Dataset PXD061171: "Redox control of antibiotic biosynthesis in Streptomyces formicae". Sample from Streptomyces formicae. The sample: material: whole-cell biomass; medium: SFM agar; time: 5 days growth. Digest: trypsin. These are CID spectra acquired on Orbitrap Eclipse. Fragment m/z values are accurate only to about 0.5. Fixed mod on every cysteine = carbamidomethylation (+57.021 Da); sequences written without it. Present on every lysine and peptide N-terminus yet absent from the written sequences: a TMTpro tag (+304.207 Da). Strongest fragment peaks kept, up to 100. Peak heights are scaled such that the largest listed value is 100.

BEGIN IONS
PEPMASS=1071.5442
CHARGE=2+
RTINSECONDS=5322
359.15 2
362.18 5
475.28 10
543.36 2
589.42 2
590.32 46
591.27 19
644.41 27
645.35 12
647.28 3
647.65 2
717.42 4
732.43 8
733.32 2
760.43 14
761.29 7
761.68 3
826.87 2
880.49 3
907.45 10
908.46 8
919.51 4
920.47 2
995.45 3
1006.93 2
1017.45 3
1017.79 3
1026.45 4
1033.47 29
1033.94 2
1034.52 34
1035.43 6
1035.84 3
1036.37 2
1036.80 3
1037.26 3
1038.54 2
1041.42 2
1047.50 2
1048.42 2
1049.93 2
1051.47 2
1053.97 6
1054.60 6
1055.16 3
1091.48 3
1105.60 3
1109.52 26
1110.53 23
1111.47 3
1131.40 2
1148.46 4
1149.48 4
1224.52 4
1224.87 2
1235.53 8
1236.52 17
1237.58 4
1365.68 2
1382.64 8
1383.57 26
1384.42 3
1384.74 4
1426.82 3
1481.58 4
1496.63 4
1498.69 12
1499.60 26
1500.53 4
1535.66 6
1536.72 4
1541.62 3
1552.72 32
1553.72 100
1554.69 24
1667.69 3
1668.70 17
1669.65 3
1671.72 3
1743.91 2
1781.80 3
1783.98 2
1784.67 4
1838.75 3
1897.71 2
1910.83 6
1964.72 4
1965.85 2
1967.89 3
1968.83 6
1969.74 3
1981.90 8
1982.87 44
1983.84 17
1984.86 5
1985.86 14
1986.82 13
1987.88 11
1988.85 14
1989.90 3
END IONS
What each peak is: 359.15: y3 +LAR | 543.36: y5 +AL | 644.41: y6 +T | 919.51: y8 +CD | 1033.47: y9 +N | 1148.46: y10 +D | 1235.53: y11 +S | 1382.64: y12 +F | 1552.72: y14 +GL | 1667.69: y15 +D | 362.18: b1 +G | 475.28: b2 +I | 590.32: b3 +D | 647.28: b4 +G | 760.43: b5 +L | 907.45: b6 +F | 1109.52: b8 +SD | 1383.57: b10 +NC | 1498.69: b11 +D | 1967.89: b16 | 1131.40: y10-NH3 | 1535.66: y14-NH3 | 1091.48: b8-H2O | 1481.58: b11-NH3 | 732.43: a5 | 591.27: b3 M+1 | 645.35: y6 M+1 | 761.29: b5 M+1 | 920.47: y8 M+1 | 1110.53: b8 M+1 | 1149.48: y10 M+1 | 1384.42: b10 M+1 | 1536.72: y14-NH3 M+1
Top hit: GIDGLFSDNCDTALLAR, probability 0.99
Molecular formula: C85[13C]7H149N23[15N]2O31S | Precursor error: -0.4 ppm | Intensity explained: 42% | Backbone bonds with an ion: 14 of 16 | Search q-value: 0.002 | Neutral mass: 2141.074 Da